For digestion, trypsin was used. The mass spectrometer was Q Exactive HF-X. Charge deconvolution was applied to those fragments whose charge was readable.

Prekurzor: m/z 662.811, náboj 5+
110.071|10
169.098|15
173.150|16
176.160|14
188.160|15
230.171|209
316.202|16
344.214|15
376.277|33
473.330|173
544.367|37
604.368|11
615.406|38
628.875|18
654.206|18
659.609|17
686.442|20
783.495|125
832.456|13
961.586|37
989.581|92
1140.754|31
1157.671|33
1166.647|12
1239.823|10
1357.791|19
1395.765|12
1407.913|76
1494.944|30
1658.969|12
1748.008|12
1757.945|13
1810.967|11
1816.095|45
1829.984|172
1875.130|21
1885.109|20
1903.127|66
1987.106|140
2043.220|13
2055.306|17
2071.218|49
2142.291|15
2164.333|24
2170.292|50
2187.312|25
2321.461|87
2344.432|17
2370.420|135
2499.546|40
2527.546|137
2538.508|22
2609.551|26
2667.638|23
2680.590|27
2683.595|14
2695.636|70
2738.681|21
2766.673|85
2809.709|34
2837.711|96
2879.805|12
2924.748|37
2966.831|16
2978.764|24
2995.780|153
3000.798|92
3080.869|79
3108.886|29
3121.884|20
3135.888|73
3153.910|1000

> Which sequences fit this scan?
[TMT6plex]-NSSNK[TMT6plex]PAVTTK[TMT6plex]SPAVK[TMT6plex]PAAAPK[TMT6plex]
Reliability: firm

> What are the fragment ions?
230.171 (tag ion); 344.214 (b1); 376.277 (y1); 473.330 (y2); 544.367 (y3); 615.406 (y4); 628.875 (b8(2+)); 686.442 (y5); 783.495 (y6); 961.586 (a5); 989.581 (b5); 1140.754 (y7); 1157.671 (b7); 1239.823 (y8); 1357.791 (b9); 1407.913 (y10); 1494.944 (y11); 1816.095 (b11); 1875.130 (a12); 1885.109 (b12-18); 1903.127 (b12); 2043.220 (a14); 2071.218 (b14); 2142.291 (a15); 2170.292 (b15); 2321.461 (y17); 2499.546 (a16); 2527.546 (b16); 2667.638 (a18); 2695.636 (b18); 2738.681 (a19); 2766.673 (b19); 2809.709 (a20); 2837.711 (b20); 2879.805 (y20); 2966.831 (y21)

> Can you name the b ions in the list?
b1, b5, b7, b8, b9, b11, b12, b14, b15, b16, b18, b19 and b20.

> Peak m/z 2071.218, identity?
The ion b14 accounts for m/z 2071.218: the first 14 residues (NSSNKPAVTTKSPA), charge 1+.

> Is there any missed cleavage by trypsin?
The enzyme failed to cut after K11, giving a count of 1.

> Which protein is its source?
Nucleolar and coiled-body phosphoprotein 1 (NOLC1, Q14978), residues 386 to 407.